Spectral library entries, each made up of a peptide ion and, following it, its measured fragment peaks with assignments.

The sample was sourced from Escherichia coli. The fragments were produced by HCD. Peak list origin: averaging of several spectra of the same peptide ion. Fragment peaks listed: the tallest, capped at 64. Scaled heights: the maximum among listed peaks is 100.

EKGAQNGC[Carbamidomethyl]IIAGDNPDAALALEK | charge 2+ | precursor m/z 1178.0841
101.071,75 <immonium Q>
110.072,18
129.102,30 <y1-H2O>
130.086,16 <y1-NH3>
146.093,15
147.113,41 <y1>
175.120,22
185.165,42
213.087,21
213.160,30
237.036,78
240.135,15 <b2-H2O>
244.093,20 <int. AGD>
257.125,20 <int. GAQ>
258.145,57 <b2>
270.182,63
276.156,36 <y2>
284.126,35 <int. PDA>
286.140,33
301.115,23
322.052,23
341.111,15
350.120,33
355.161,55 <int. PDAA>
357.177,18 <int. IAGD>
358.135,18 <int. AGDN>
385.210,19
389.240,42 <y3>
391.074,17
409.085,31
426.201,16
435.137,19
437.080,100
456.246,30
460.277,77 <y4>
468.245,27 <int. PDAAL>
502.107,16
520.116,52
522.170,23
539.282,42 <int. PDAALA>
548.112,65
550.164,37
553.191,16
555.318,17
565.140,19
573.362,55 <y5>
624.227,25
633.205,29
644.398,40 <y6>
650.231,16
661.196,17
695.266,23
712.291,27
715.435,36 <y7>
808.349,23
896.422,19
927.516,54 <y9>
1041.561,17 <y10>
1213.612,31 <y12>
1284.647,40 <y13>
1323.592,19
1397.736,17 <y14>
1436.663,24
1535.749,28
Match probability: 99%

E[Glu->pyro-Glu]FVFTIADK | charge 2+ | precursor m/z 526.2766
73.085,4
84.045,5 <a1>
84.081,11 <immonium K-NH3>
86.097,53 <immonium L/I>
101.071,2
102.055,4
104.053,4
110.072,7
120.081,100 <immonium F>
129.102,20 <y1-H2O>
130.065,8
130.086,12 <y1-NH3>
136.076,9
143.118,2
147.113,27 <y1>
157.134,4 <int. IA-CO>
159.077,2 <int. AD-CO>
159.092,18
169.134,2
170.060,21
171.113,2
173.129,3
175.119,6
176.107,2
185.129,3 <int. IA>
186.091,3
187.071,2 <int. AD>
187.144,9 <int. TI-CO>
197.129,3 <int. TI-H2O>
199.181,3
201.124,4
215.139,9 <int. TI>
219.149,12
221.128,7 <int. FT-CO>
226.119,4
231.113,30 <a2>
244.130,4 <y2-H2O>
249.123,12 <int. FT>
259.108,8 <b2>
262.140,28 <y2>
286.177,2 <int. TIA>
300.155,4 <int. IAD>
315.167,2 <y3-H2O>
330.181,18 <a3>
333.177,50 <y3>
338.687,4 <y6-H2O++>
344.197,8 <int. FTI-H2O>
347.693,2 <y6++>
348.193,3 <int. VFT>
358.176,17 <b3>
362.207,2 <int. FTI>
388.222,4 <y7-H2O++>
401.204,3 <int. TIAD>
433.245,2 <int. FTIA>
446.261,29 <y4>
505.244,2 <b4>
529.299,2 <y5-H2O>
547.309,55 <y5>
557.293,3
588.281,6 <b5-H2O>
606.290,3 <b5>
676.367,11 <y6-H2O>
694.377,56 <y6>
793.445,6 <y7>
Match probability: 99%

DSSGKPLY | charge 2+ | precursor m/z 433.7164
102.055,5
110.072,32
115.050,6
115.087,4
119.050,8
120.081,22
127.087,9
129.102,65
130.050,18
130.087,12
136.076,100 <immonium Y>
141.103,10
147.044,5
147.113,20
148.076,8
155.082,13
157.061,12
157.134,8
158.092,6
165.055,18
166.061,11
169.098,15
175.072,57 <a2>
175.119,23
182.081,33 <y1>
183.149,16
185.056,10 <b2-H2O>
185.129,5
185.165,5
186.124,11
193.098,8
198.124,5
203.066,18 <b2>
204.135,9
209.104,4
211.144,26
221.093,7
223.156,11
226.119,19
227.103,5
234.124,13
251.151,22
273.156,6 <int. SGK>
282.182,5
289.159,8
295.165,5 <y2>
296.136,5
315.167,5
358.193,5
363.191,5
367.173,5
376.718,4
392.218,45 <y3>
398.208,4
429.246,29
454.752,4
465.283,5
480.256,4
483.293,9
500.284,10
577.336,11 <y5>
664.367,16 <y6>
724.374,6
795.412,8
Match probability: 99%